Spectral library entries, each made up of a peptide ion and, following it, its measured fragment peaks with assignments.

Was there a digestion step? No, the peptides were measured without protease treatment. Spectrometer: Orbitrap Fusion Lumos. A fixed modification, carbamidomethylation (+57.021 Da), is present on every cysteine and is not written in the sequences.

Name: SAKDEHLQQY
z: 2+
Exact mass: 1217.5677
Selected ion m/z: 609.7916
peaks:
    101.071 , 7 [immonium Q]
    104.070 , 4
    122.081 , 32
    129.102 , 34
    131.081 , 19 [a2]
    134.081 , 5
    136.075 , 16 [immonium Y]
    159.076 , 9 [b2]
    182.081 , 13 [y1]
    240.097 , 8
    242.149 , 5 [int(LQ)]
    247.107 , 7
    252.108 , 5
    257.124 , 5 [int(QQ)]
    292.128 , 30 [y2-H2O]
    293.112 , 32 [y2-NH3]
    310.139 , 19 [y2]
    355.069 , 5
    382.133 , 7 [int(DEH)]
    402.196 , 6 [b4]
    404.144 , 6
    420.186 , 10 [y3-H2O]
    421.168 , 6 [y3-NH3]
    438.197 , 5 [y3]
    495.218 , 7 [int(DEHL)]
    506.733 , 4
    510.233 , 4 [int(KDEH)]
    530.755 , 9 [y8^2]
    531.240 , 7 [b5]
    546.229 , 4
    587.278 , 5
    623.276 , 7
    640.301 , 15 [a6]
    668.298 , 42 [b6]
    688.334 , 7 [y5]
    751.379 , 8
    753.387 , 19 [a7]
    763.371 , 4 [b7-H2O]
    781.382 , 58 [b7]
    798.406 , 15
    879.431 , 16
    891.427 , 4 [b8-H2O]
    892.417 , 11 [b8-NH3]
    909.439 , 100 [b8]
    915.384 , 12 [y7-NH3]
    926.474 , 32
    932.409 , 18 [y7]
    982.447 , 4
    1000.463 , 6
    1009.504 , 13 [a9]
    1020.473 , 15 [b9-NH3]
    1026.445 , 8
    1037.495 , 63 [b9]
    1043.472 , 30 [y8-NH3]
    1060.501 , 21 [y8]
    1079.451 , 4
    1131.537 , 6 [y9]
    1156.531 , 7
    1184.520 , 8
    1201.541 , 43
    1218.568 , 80 [prec]
    1427.663 , 6
    1541.709 , 8
    1598.714 , 7
//
Est. probability: 99%

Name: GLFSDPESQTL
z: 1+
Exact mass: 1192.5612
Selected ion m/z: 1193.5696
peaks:
    120.081 , 91 [immonium F]
    129.101 , 15
    136.075 , 14
    138.055 , 8
    143.117 , 11 [a2]
    171.112 , 13 [b2]
    199.107 , 34
    212.102 , 11
    213.086 , 19
    216.097 , 42
    227.102 , 100
    230.113 , 10
    233.149 , 17 [y2]
    235.106 , 9
    244.128 , 10
    273.158 , 11
    282.107 , 8 [int(SDP-H2O)]
    284.122 , 11
    296.122 , 23 [int(PES-H2O)]
    299.136 , 9 [int(SQT-H2O)]
    300.117 , 13 [int(SDP)]
    309.119 , 8
    313.149 , 12
    314.133 , 64 [int(PES)]
    317.144 , 14 [int(SQT)]
    318.180 , 23 [b3]
    331.160 , 30
    332.123 , 38 [int(FSD-H2O)]
    342.127 , 22 [int(DPE)]
    343.195 , 17 [y3-H2O]
    350.132 , 33 [int(FSD)]
    369.211 , 8
    396.186 , 9
    405.210 , 14 [b4]
    411.150 , 13
    414.196 , 15
    424.182 , 39
    424.210 , 9
    428.176 , 17
    429.160 , 23 [int(SDPE)]
    430.228 , 20 [y4-H2O]
    431.213 , 16
    442.191 , 72 [int(PESQ)]
    448.241 , 8 [y4]
    474.234 , 10
    502.229 , 16 [b5-H2O]
    520.238 , 12 [b5]
    525.229 , 37
    543.241 , 23 [int(PESQT)]
    557.221 , 11
    576.229 , 12
    638.315 , 8
    656.322 , 42 [y6-H2O]
    657.307 , 19 [y6-NH3]
    674.332 , 75 [y6]
    704.182 , 9
    728.326 , 10 [b7-H2O]
    746.335 , 12 [b7]
    775.950 , 11
    833.367 , 14 [b8]
    991.711 , 12
    1021.405 , 11
    1021.540 , 14
    1021.760 , 16
//
Est. probability: 99%